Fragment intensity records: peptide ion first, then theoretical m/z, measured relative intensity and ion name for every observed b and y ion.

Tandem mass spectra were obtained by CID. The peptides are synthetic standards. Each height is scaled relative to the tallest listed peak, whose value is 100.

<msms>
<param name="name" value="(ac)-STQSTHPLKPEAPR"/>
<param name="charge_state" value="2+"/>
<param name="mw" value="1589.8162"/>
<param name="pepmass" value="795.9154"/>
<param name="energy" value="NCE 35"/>
<masses>272.172 343.209 359.156 446.188 454.272 472.251 511.767 522.801 547.236 569.304 573.325 616.841 680.870 684.295 697.399 731.394 781.348 810.483 894.432 907.536 1022.527 1044.595 1119.579 1145.643 1232.675 1248.622 1319.659</masses>
<heights>2 14 2 2 2 1 1 4 1 69 3 7 2 21 14 5 2 5 11 100 31 15 2 4 4 11 3</heights>
<label>"y2+" "y3+" "b3+" "b4+" "y8++" "y4+" "b9++" "y9++" "b5+" "y5+" "y10++" "y11++" "y12++" "b6+" "y6+" "y13++" "b7+" "y7+" "b8+" "y8+" "b9+" "y9+" "b10+" "y10+" "y11+" "b11+" "b12+"</label>
</msms>

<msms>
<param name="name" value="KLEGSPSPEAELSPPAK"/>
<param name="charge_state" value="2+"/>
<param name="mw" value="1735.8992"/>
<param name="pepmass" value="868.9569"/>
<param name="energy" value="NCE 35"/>
<masses>315.203 371.229 412.255 428.250 498.753 499.287 515.282 519.777 563.275 611.819 612.372 655.335 663.333 683.846 699.367 711.859 741.414 748.367 760.386 796.420 804.909 812.451 925.463 941.494 996.500 1038.547 1125.579 1222.631 1238.626 1309.663 1325.658 1366.685 1422.711 1495.728 1590.801 1608.812</masses>
<heights>8 7 61 3 4 15 19 4 1 6 16 2 3 1 10 1 8 5 2 8 11 13 7 2 5 35 21 100 17 11 69 30 3 15 3 6</heights>
<label>"y3+" "b3+" "y4+" "b4+" "b10++" "y5+" "b5+" "y10++" "b11++" "y12++" "y6+" "y13++" "b13++" "y14++" "b7+" "b14++" "y7+" "y15++" "b15++" "b8+" "y16++" "y8+" "b9+" "y9+" "b10+" "y10+" "y11+" "y12+" "b12+" "y13+" "b13+" "y14+" "b14+" "y15+" "b16+" "y16+"</label>
</msms>

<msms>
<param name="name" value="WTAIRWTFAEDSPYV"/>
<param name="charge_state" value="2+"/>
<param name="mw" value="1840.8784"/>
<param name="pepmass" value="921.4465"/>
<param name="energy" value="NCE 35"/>
<masses>281.150 288.134 359.171 378.202 465.234 472.255 531.780 580.261 628.357 631.819 685.822 689.333 709.304 732.849 742.364 777.883 780.341 781.375 814.436 828.407 862.907 915.484 1028.457 1062.552 1133.589 1214.536 1262.632 1370.638 1377.659 1464.691 1483.722 1554.759</masses>
<heights>5 1 2 68 24 3 4 7 23 3 2 3 19 8 3 6 37 30 19 2 81 4 10 50 51 12 45 8 39 100 3 4</heights>
<label>"y2+" "b2+" "b3+" "y3+" "y4+" "b4+" "b8++" "y5+" "b5+" "b10++" "y11++" "b11++" "y6+" "b12++" "y12++" "y13++" "y7+" "b13++" "b6+" "y14++" "b14++" "b7+" "y9+" "b8+" "b9+" "y10+" "b10+" "y11+" "b11+" "b12+" "y12+" "y13+"</label>
</msms>

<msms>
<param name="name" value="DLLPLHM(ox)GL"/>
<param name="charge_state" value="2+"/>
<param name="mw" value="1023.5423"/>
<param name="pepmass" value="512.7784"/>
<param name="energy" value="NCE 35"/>
<masses>229.118 342.202 398.723 447.231 473.218 552.339 683.354 796.439</masses>
<heights>37 43 23 2 3 1 100 13</heights>
<label>"b2+" "b3+" "y7++" "b8++" "y4+" "b5+" "y6+" "y7+"</label>
</msms>

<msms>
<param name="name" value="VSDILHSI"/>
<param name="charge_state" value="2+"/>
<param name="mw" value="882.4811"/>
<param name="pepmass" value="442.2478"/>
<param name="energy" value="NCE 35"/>
<masses>132.102 187.108 219.134 302.135 349.198 356.193 376.701 392.714 415.219 469.277 528.303 582.361 665.362 697.388 752.394 784.420</masses>
<heights>2 33 5 15 3 15 7 2 38 40 7 19 8 100 6 38</heights>
<label>"y1+" "b2+" "y2+" "b3+" "y6++" "y3+" "b7++" "y7++" "b4+" "y4+" "b5+" "y5+" "b6+" "y6+" "b7+" "y7+"</label>
</msms>

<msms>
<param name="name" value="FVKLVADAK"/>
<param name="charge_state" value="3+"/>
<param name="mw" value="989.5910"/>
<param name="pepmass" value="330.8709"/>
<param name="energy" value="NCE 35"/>
<masses>147.113 202.611 218.150 247.144 252.145 294.199 308.687 372.734 375.239 387.231 404.214 422.269 422.750 488.323 503.282 587.392 616.366</masses>
<heights>15 19 77 25 4 29 6 60 4 79 100 42 25 17 8 15 6</heights>
<label>"y1+" "y4++" "y2+" "b2+" "y5++" "b5++" "y6++" "y7++" "b3+" "b7++" "y4+" "y8++" "b8++" "b4+" "y5+" "b5+" "y6+"</label>
</msms>